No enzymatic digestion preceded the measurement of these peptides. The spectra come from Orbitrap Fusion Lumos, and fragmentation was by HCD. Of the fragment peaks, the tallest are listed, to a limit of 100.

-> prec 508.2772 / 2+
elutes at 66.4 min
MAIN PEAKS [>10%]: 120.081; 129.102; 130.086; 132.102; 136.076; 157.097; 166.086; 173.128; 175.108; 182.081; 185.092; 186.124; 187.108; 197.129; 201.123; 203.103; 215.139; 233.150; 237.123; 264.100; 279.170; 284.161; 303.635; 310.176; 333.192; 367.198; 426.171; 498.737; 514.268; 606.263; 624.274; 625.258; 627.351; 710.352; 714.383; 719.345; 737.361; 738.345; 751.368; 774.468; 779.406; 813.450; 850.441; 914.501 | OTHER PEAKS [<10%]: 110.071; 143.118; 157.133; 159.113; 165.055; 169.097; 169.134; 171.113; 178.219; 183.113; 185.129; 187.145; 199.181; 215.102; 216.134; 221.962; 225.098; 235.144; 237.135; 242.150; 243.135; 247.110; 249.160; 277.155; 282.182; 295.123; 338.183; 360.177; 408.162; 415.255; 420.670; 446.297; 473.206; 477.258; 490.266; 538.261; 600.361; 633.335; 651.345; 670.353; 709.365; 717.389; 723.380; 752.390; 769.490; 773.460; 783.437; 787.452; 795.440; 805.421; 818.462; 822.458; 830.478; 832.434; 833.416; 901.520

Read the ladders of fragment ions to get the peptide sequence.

The precursor is at m/z 508.2772, its charge is 2+, and its neutral mass is 1014.540 Da.

Take water plus a proton (19.018) as the start and read the y series from the C-terminus:
y1 182.081: +163.063 = Y
y2 310.176: +128.095 = K
y3 367.198: +57.022 = G
y4 514.268: +147.070 = F
y5 627.351: +113.083 = L/I
y6 714.383: +87.032 = S
y7 813.450: +99.067 = V
y8 914.501: +101.051 = T
Subtracting the last y ion from MH+: 101.05 = T

For the matched peptide, TTVSLFGKY, the calculated mass is 1014.539 Da. The ladders do not distinguish L from I.

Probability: 99%
Assigned peaks:
120.081  imm. F
136.076  imm. Y
175.108  a2
182.081  y1
185.092  b2-H2O
203.103  b2
284.161  b3-H2O
310.176  y2
333.192  int(FGK)
367.198  y3
514.268  y4
627.351  y5
714.383  y6
795.440  y7-H2O
813.450  y7
914.501  y8